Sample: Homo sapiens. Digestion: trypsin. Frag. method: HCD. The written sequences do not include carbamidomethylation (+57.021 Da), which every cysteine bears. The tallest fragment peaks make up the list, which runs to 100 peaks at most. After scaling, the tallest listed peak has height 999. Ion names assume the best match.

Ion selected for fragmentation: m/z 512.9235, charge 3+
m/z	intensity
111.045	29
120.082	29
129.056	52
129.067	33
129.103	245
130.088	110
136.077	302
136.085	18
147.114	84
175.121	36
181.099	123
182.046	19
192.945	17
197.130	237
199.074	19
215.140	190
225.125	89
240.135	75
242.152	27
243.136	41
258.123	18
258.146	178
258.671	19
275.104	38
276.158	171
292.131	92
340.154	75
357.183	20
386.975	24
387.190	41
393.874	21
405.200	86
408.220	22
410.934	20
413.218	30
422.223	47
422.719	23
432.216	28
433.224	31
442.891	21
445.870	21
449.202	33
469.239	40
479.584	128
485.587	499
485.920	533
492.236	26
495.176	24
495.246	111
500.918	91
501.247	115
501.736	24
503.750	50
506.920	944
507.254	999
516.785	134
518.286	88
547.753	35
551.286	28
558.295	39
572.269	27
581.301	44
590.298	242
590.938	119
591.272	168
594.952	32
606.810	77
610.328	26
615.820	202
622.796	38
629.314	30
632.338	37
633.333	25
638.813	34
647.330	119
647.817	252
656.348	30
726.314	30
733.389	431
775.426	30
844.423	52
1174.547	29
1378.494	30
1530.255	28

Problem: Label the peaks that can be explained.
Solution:
y1+ +K	147.114
y2+ +E	276.158
y3+ +E	405.200
y4+ +L	518.286
y5+ +E	647.330
y6+ +K	775.426
y8++ +KE	516.785
y9++ +M[Oxidation]	590.298
y9+++	393.874
y10++ +D	647.817
y10+++	432.216
b2+ +EL	243.136
y1-H2O+	129.103
y1-NH3+	130.088
y2-H2O+	258.146
y3-H2O+	387.190
y5-H2O+	629.314
y9-H2O++	581.301
y10-CH4SO++	615.820
y10-H2O++	638.813
b2-H2O+	225.125
b3-H2O+	340.154
b8-NH3++	501.736
b10-NH3++	622.796
a2+	215.140
precursor-H2O+++	506.920
precursor-NH3+++	507.254

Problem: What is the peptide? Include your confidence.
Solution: ELDM[Oxidation]KEKELEEK [99%]